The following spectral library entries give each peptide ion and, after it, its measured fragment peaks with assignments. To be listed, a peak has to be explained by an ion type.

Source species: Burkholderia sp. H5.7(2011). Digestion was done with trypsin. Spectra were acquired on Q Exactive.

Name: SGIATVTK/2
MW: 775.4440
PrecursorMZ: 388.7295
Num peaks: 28
60.05 21 a1
72.08 15 Imm-V
74.06 3 Imm-T
84.08 12 Imm-K-NH3
86.10 100 Imm-L/I
117.07 9 a2
129.10 15 y1-H2O
130.09 8 y1-NH3
143.12 8 int. GI-CO
145.06 9 b2
147.11 14 y1
157.13 5 int. IA-CO
171.11 3 int. GI
173.09 2 int. AT
173.13 3 int. TV-CO
185.13 4 int. IA
201.12 3 int. TV
230.15 5 a3
248.16 17 y2
258.15 5 b3
286.18 1 int. IAT
347.23 5 y3
373.21 3 int. ATVT
448.28 10 y4
501.30 5 y5-H2O
519.31 31 y5
632.40 4 y6
689.42 3 y7
Estimated probability: 0.99

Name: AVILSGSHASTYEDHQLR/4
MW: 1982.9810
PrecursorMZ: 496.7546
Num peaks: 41
143.12 100 a2
171.11 39 b2
173.13 6 int. LS-CO
175.12 19 y1
185.17 11 int. VI-CO
199.18 46 int. IL-CO
201.12 5 int. LS
209.10 7 int. HA
213.16 4 int. VI
225.10 8 int. SH
227.18 12 int. IL
277.16 16 y4 2+
282.12 5 int. GSH
284.20 10 b3
288.20 17 y2
296.14 4 int. SHA
334.68 7 y5 2+
369.15 13 int. SGSH
416.26 16 y3
452.88 11 y11 3+
480.73 6 y7 2+
500.90 7 y13 3+
529.91 30 y14 3+
553.32 36 y4
567.60 15 y15 3+
574.77 6 y9 2+
610.29 17 y10 2+
668.35 20 y5
678.82 18 y11 2+
722.33 5 y12 2+
750.85 8 y13 2+
779.39 7 y6-H2O
785.36 10 y14-H2O 2+
794.36 38 y14 2+
797.39 17 y6
842.40 4 y15-NH3 2+
850.91 16 y15 2+
960.45 14 y7
1061.50 10 y8
1148.53 31 y9
1219.57 24 y10
Estimated probability: 0.99